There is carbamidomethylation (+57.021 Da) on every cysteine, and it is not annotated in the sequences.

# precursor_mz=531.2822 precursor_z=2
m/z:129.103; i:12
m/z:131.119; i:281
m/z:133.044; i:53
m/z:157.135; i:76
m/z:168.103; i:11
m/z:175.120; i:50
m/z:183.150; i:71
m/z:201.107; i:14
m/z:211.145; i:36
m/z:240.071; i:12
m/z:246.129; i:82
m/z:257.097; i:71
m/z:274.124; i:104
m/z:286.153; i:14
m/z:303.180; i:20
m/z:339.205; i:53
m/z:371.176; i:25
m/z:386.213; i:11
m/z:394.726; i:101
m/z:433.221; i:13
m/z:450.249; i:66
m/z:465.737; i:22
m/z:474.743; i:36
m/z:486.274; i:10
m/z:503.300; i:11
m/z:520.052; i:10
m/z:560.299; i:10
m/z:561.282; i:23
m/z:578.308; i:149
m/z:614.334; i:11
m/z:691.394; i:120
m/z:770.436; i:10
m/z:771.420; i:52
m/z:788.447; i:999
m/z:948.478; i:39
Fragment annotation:
| m/z | ion |
|---|---|
| 133.04 | immonium C(cam) |
| 175.12 | y_1 |
| 183.15 | int. PL-CO |
| 211.15 | int. PL |
| 246.13 | a_2 |
| 274.12 | b_2 |
| 286.15 | y_2-NH3 |
| 303.18 | y_2 |
| 339.21 | int. PLQ |
| 371.18 | b_3 |
| 386.21 | y_6-NH3(2+) |
| 394.73 | y_6(2+) |
| 433.22 | y_3-NH3 |
| 450.25 | y_3 |
| 474.74 | y_7(2+) |
| 486.27 | int. PLQF |
| 560.30 | y_4-H2O |
| 561.28 | y_4-NH3 |
| 578.31 | y_4 |
| 614.33 | int. PLQFQ |
| 691.39 | y_5 |
| 771.42 | y_6-NH3 |
| 788.45 | y_6 |
| 948.48 | y_7 |
Plausible peptides:
1) ICPLQFQR, probability 0.99
Modified residues: only the fixed ones
Mass error: +1.0 ppm
Bonds covered: 7 of 7
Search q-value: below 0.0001
Protein match: Coatomer subunit alpha (LOC113495443, A0A7E5VNQ1)
Protein positions: 1231-1238
Protein's organism: Trichoplusia ni
Stretches of unproven order: none

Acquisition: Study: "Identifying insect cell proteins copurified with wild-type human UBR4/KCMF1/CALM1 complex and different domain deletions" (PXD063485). The sample material stems from Trichoplusia ni. Experimental condition: strain: High Five cells; material: purified recombinant human UBR4/KCMF1/CALM1 complex with copurified insect proteins; extract: HisTrap affinity and size-exclusion purification. Digest: trypsin. Tandem mass spectra were obtained on Orbitrap Exploris 480 by means of HCD fragmentation.